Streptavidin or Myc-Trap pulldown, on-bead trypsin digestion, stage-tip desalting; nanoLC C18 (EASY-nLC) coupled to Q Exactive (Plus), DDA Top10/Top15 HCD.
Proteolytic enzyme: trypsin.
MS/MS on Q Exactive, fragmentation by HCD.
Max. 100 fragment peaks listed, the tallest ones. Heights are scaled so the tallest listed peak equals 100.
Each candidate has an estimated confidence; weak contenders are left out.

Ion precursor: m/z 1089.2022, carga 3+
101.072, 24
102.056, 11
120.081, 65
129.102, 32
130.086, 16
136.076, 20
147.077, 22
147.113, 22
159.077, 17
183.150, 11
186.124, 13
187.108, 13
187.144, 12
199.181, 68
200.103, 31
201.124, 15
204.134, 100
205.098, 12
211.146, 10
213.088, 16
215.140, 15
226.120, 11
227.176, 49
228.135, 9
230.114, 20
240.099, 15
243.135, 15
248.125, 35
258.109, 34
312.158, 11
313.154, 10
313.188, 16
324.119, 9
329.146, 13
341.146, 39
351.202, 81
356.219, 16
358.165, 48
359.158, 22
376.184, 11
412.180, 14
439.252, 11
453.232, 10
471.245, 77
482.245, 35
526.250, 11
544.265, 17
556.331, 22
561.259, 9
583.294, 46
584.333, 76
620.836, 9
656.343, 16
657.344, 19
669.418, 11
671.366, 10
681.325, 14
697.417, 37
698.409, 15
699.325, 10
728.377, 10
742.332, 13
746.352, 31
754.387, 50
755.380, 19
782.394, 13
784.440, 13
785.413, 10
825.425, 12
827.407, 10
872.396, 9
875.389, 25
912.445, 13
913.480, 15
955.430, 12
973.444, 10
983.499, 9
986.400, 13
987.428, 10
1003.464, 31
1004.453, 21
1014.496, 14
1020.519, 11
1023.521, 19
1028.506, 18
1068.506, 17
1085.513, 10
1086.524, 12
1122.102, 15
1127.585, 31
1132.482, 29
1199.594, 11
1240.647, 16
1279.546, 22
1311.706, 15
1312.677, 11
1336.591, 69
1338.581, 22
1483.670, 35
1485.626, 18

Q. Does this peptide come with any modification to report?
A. None.

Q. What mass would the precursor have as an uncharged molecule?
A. 3264.585 Da = 3 × (m/z − 1.00728).

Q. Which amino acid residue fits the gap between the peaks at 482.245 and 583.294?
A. The gap is 101.049, which matches threonine (T), residue mass 101.048.

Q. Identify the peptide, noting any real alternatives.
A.
1) LIEDILSEDVLAQETLFGFEQEYTMFGK [secure, 99%]

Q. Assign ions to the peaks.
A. imm Q = 101.072, imm E = 102.056, imm F = 120.081, y1-H2O = 129.102, y1-NH3 = 130.086, imm Y = 136.076, y1 = 147.113, y2-H2O = 186.124, y2-NH3 = 187.108, internal TL-CO = 187.144, a2 = 199.181, internal AQ = 200.103, internal LS = 201.124, y2 = 204.134, internal FG = 205.098, internal TL = 215.140, b2 = 227.176, internal QE-CO = 230.114, internal QE-H2O = 240.099, internal IE = 243.135, internal QE = 258.109, internal LAQ = 313.188, internal AQE = 329.146, internal QET-H2O = 341.146, y3 = 351.202, b3 = 356.219, internal QET = 359.158, b4-H2O = 453.232, b4 = 471.245, y4 = 482.245, a5 = 556.331, y5 = 583.294, b5 = 584.333, a6 = 669.418, b6 = 697.417, y12++ = 742.332, y6 = 746.352, b7 = 784.440, y7 = 875.389, b8 = 913.480, y8 = 1003.464, y17-H2O++ = 1004.453, b9 = 1028.506, b10 = 1127.585, y9 = 1132.482, b11 = 1240.647, y10 = 1279.546, b12 = 1311.706, y11 = 1336.591, y12 = 1483.670

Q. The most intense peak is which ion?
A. m/z 204.134 is due to y2, that is, the last 2 residues (GK), charge 1+.

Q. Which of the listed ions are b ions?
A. b2, b3, b4, b5, b6, b7, b8, b9, b10, b11 and b12.

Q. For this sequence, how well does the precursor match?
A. Error in ppm: +1.8 (calculated m/z 1089.2002).